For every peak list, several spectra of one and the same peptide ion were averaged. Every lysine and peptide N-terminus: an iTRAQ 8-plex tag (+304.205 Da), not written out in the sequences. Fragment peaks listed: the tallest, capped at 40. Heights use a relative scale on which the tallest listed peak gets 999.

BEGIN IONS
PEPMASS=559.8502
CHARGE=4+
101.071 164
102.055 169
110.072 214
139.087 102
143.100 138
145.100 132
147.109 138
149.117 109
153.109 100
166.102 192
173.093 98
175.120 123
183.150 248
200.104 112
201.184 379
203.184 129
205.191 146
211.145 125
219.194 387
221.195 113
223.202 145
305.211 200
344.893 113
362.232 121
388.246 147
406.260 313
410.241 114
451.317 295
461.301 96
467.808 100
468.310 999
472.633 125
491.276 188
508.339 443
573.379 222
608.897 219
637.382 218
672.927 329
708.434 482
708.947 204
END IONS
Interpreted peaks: 468.310 (b3²⁺), 508.339 (y2), 672.927 (b7²⁺), 406.260 (b1), 451.317 (y1), 183.150 (int PI-CO), 573.379 (b5²⁺), 608.897 (b6²⁺), 637.382 (y3), 305.211 (cleaved tag), 102.055 (imm. E), 101.071 (imm. Q), 211.145 (int PI), 410.241 (int PIAQ), 200.104 (int AQ)
Matches:
1. TPKPIAQALAEGK (prob. 0.99)
Mods: only the fixed ones; Chemical formula: C80[13C]21H174N25[15N]3O27; Theoretical neutral mass: 2235.3719 Da; Protein: DNA-binding protein StpA (stpA, P0ACG1); Protein positions: 115-127

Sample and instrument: Material from Escherichia coli was analysed. Fragmentation = HCD.